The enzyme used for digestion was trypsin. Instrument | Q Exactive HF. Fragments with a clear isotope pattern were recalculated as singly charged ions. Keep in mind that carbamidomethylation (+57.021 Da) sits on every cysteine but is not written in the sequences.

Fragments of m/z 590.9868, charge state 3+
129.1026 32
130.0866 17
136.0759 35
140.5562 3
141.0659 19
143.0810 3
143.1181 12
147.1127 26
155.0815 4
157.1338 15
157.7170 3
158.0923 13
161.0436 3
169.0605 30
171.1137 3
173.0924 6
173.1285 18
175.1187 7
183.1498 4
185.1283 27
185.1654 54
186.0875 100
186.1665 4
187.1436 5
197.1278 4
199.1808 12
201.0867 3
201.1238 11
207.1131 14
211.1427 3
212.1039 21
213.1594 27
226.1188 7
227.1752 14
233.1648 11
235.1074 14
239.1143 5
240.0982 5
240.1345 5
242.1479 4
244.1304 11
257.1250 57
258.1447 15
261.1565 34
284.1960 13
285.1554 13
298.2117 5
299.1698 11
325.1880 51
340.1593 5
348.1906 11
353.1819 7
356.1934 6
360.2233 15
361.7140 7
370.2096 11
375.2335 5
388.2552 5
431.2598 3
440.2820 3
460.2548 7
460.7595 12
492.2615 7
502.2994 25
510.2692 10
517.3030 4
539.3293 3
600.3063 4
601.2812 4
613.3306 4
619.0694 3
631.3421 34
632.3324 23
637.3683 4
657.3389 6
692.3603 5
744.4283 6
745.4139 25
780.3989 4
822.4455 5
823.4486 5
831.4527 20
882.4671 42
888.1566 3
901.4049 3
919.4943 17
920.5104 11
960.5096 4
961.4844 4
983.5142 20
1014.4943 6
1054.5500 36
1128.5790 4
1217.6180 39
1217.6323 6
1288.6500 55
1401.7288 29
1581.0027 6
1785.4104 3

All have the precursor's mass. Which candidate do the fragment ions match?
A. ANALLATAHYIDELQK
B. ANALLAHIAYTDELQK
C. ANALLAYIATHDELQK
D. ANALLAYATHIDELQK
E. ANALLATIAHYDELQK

D
Ion types: b and y; matched: 12 for A, 11 for B, 12 for C, 15 for D and 11 for E.

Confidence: 99%
Peaks accounted for:
y1-18: 129.1026
y1-17: 130.0866
imm. Y: 136.0759
y1: 147.1127
int. AT-18: 155.0815
int. AL-28: 157.1338
a2: 158.0923
b2-17: 169.0605
int. AT: 173.0924
int. AL: 185.1283
b2: 186.0875
int. LL-28: 199.1808
int. AY-28: 207.1131
int. LL: 227.1752
int. AY: 235.1074
b3-18: 239.1143
b3-17: 240.0982
int. LQ: 242.1479
b3: 257.1250
y2-17: 258.1447
int. ALL: 298.2117
int. NAL: 299.1698
int. LAY: 348.1906
b4-17: 353.1819
b4: 370.2096
y3: 388.2552
y8(2+): 492.2615
y4: 517.3030
y10-18(2+): 600.3063
y5: 632.3324
y6: 745.4139
y7: 882.4671
y8: 983.5142
y9: 1054.5500
y10: 1217.6180
y11: 1288.6500
y12: 1401.7288